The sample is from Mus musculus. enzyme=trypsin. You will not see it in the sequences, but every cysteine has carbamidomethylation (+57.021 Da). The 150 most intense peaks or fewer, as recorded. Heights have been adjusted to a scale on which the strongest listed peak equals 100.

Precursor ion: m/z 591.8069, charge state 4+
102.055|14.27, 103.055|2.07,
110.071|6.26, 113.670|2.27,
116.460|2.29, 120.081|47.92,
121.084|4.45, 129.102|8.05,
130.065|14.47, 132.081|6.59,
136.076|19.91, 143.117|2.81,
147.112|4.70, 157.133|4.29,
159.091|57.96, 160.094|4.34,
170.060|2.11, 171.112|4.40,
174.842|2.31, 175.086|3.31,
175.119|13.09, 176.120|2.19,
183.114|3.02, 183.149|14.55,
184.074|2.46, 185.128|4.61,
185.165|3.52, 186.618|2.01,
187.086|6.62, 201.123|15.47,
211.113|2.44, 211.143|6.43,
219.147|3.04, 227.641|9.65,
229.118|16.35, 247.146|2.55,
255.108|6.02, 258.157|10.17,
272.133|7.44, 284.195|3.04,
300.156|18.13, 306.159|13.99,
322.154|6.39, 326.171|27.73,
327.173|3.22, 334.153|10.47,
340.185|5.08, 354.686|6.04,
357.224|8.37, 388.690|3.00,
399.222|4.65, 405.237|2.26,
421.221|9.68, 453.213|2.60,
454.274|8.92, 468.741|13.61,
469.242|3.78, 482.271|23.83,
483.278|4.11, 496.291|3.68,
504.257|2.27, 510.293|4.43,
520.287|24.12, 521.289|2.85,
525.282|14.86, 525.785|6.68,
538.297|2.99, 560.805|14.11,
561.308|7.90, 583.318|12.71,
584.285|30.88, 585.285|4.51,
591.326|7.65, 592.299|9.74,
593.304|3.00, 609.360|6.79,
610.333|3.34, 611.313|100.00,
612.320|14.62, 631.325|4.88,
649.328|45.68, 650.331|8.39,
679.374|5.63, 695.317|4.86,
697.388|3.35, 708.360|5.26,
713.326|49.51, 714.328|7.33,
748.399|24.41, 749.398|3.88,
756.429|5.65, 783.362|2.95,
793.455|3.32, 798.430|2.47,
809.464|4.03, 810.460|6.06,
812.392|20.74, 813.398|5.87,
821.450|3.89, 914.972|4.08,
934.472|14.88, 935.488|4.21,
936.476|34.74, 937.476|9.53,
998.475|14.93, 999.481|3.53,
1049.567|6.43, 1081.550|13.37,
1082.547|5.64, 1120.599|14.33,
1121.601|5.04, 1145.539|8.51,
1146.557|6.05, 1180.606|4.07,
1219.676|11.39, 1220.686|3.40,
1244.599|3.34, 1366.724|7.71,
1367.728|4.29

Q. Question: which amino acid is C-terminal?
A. R, that is, arginine.

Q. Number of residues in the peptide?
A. Number of residues: 19.

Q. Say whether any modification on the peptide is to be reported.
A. Yes (oxidation on M18).

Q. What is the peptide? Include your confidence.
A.
* DRPIEPLDLAVFWVEYVM[Oxidation]R (very strong, 99%)

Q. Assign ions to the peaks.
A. 175.119 = y1 +R; 322.154 = y2 +M[Oxidation]; 421.221 = y3 +V; 211.113 = y3^2+; 584.285 = y4 +Y; 713.326 = y5 +E; 812.392 = y6 +V; 998.475 = y7 +W; 1145.539 = y8 +F; 1244.599 = y9 +V; 272.133 = b2 +DR; 482.271 = b4 +PI; 611.313 = b5 +E; 306.159 = b5^2+; 708.360 = b6 +P; 354.686 = b6^2+; 821.450 = b7 +L; 936.476 = b8 +D; 468.741 = b8^2+; 1049.567 = b9 +L; 525.282 = b9^2+; 1120.599 = b10 +A; 560.805 = b10^2+; 1219.676 = b11 +V; 610.333 = b11^2+; 1366.724 = b12 +F; 258.157 = y2-CH4SO; 357.224 = y3-CH4SO; 520.287 = y4-CH4SO; 695.317 = y5-H2O; 748.399 = y6-CH4SO; 934.472 = y7-CH4SO; 1081.550 = y8-CH4SO; 1180.606 = y9-CH4SO; 649.328 = y10-H2O^2+; 255.108 = b2-NH3; 454.274 = a4; 583.318 = a5; 793.455 = a7; 143.117 = int AV-CO; 157.133 = int LA-CO; 171.112 = int AV; 183.149 = int PI-CO; 185.128 = int LA; 201.123 = int LD-CO; 211.143 = int PI; 229.118 = int LD; 284.195 = int LAV; 300.156 = int DLA; 326.171 = int PLD; 334.153 = int FW; 340.185 = int PIE; 399.222 = int DLAV; 504.257 = int AVFW; 510.293 = int PLDLA; 609.360 = int PLDLAV; 102.055 = imm(E); 120.081 = imm(F); 136.076 = imm(Y); 159.091 = imm(W); 121.084 = imm(F) M+1; 160.094 = imm(W) M+1; 176.120 = y1 M+1; 327.173 = int PLD M+1; 469.242 = b8^2+ M+1; 483.278 = b4 M+1; 521.289 = y4-CH4SO M+1; 525.785 = b9^2+ M+1; 561.308 = b10^2+ M+1; 585.285 = y4 M+1; 612.320 = b5 M+1; 714.328 = y5 M+1; 749.398 = y6-CH4SO M+1; 813.398 = y6 M+1; 937.476 = b8 M+1; 999.481 = y7 M+1; 1082.547 = y8-CH4SO M+1; 1121.601 = b10 M+1; 1220.686 = b11 M+1; 1367.728 = b12 M+1